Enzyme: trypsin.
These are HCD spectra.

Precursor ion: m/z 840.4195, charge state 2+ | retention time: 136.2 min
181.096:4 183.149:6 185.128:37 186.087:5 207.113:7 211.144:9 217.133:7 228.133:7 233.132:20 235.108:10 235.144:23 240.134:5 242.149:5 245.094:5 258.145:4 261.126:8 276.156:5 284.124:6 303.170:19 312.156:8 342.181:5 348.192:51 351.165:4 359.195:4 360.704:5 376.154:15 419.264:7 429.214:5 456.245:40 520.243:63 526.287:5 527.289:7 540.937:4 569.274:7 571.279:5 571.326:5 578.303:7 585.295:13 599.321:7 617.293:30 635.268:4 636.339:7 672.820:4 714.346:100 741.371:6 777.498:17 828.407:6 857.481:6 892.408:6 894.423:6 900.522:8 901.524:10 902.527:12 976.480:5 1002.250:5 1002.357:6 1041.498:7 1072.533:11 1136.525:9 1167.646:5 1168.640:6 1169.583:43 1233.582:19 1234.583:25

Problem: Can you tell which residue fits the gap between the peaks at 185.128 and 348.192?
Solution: Observed difference: 163.064. Matching residue: tyrosine (Y). Residue mass: 163.063.

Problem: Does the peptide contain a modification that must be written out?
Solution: Yes, oxidation on M13.

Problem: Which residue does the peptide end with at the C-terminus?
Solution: Lysine, symbol K.

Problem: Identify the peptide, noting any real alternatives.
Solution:
1) IAYVPPFSGLDPM(+15.99)EK | 99%

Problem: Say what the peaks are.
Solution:
185.128	b2
258.145	y2-H2O
276.156	y2
342.181	internal PPF
348.192	b3
359.195	y3-CH4SO
429.214	internal PPFS
456.245	y4-CH4SO
520.243	y4
585.295	y11-CH4SO++
599.321	internal PPFSGL
617.293	y11++
635.268	y5
828.407	y8-CH4SO
892.408	y8
1072.533	y10-CH4SO
1136.525	y10
1169.583	y11-CH4SO
1233.582	y11
1234.583	y11 13C

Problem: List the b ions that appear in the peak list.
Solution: b2 and b3.

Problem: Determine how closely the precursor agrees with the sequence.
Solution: Calculated m/z: 840.4211; error: -1.9 ppm.

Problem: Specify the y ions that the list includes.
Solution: y2, y4, y5, y8, y10 and y11.